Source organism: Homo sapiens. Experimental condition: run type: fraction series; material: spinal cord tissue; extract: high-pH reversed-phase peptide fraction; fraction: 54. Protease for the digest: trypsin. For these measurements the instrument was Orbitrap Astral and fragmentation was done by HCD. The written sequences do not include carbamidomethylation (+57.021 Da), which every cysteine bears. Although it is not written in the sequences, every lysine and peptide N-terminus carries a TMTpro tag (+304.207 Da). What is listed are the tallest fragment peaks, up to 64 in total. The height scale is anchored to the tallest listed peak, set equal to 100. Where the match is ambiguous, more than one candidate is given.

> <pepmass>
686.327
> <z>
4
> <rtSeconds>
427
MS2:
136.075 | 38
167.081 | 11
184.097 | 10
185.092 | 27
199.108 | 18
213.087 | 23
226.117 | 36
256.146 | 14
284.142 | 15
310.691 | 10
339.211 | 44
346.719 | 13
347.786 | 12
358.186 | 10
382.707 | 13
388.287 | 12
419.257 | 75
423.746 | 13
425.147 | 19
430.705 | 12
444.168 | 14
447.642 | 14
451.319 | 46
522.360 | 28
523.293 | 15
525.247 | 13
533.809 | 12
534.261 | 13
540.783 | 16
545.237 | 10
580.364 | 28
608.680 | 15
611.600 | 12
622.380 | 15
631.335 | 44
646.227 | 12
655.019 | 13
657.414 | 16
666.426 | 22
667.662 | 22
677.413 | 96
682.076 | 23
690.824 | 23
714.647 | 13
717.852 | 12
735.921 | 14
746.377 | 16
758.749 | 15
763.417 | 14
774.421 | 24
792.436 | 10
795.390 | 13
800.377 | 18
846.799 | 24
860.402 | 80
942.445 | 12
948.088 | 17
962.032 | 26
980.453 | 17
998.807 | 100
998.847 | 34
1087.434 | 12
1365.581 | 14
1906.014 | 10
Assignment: NPDNDPQGPWCYTTDPEK (probable, 90%)
Modified residues: only the fixed ones; Monoisotopic mass: 2741.2888 Da; Matched intensity: 37%; Backbone bonds with an ion: 7 of 17; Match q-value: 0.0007; Protein's organism: Homo sapiens; Observed mass: 2741.279 Da
Annotation: 677.413 = y3, 860.402 = b5, 419.257 = b1, 451.319 = y1, 339.211 = y3^2, 631.335 = b3, 136.075 = immonium Y, 580.364 = y2, 774.421 = y4-H2O, 682.076 = precursor-NH3^4, 425.147 = int. CYT, 444.168 = int. PWC, 792.436 = y4